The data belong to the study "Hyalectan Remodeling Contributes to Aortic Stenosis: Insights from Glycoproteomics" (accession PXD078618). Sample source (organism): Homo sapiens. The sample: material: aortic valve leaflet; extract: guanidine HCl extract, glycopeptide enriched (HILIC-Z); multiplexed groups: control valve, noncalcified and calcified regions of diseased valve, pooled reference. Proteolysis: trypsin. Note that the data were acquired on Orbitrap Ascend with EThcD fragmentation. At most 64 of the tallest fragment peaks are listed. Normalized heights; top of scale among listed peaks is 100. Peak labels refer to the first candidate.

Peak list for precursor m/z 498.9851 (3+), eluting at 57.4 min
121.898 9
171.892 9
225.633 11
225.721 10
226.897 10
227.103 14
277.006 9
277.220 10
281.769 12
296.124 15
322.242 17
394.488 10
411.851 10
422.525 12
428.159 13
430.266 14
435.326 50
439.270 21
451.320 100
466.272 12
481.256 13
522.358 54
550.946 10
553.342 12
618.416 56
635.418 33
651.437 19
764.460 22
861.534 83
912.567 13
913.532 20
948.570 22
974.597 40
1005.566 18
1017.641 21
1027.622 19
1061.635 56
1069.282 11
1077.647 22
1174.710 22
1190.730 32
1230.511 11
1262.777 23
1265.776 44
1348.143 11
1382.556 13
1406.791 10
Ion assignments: 227.103 int(PE), 430.266 y5-H2O(2+), 435.326 c1, 439.270 y5(2+), 451.320 y1, 522.358 c2, 618.416 b3, 635.418 z3, 651.437 y3, 764.460 z4, 861.534 c5, 913.532 b6-H2O, 948.570 c6, 974.597 z6, 1077.647 y7
Best candidate: [TMTpro]-ISLPESLK[TMTpro]
Match probability: 99%
Lower-ranked matches: none
Mods: a TMTpro tag on the N-terminus and a TMTpro tag on K8 | Molecular formula: C56[13C]14H121N11[15N]4O19 | Bond coverage: 7 of 7 | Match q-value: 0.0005 | Order not fixed by the main ion series: none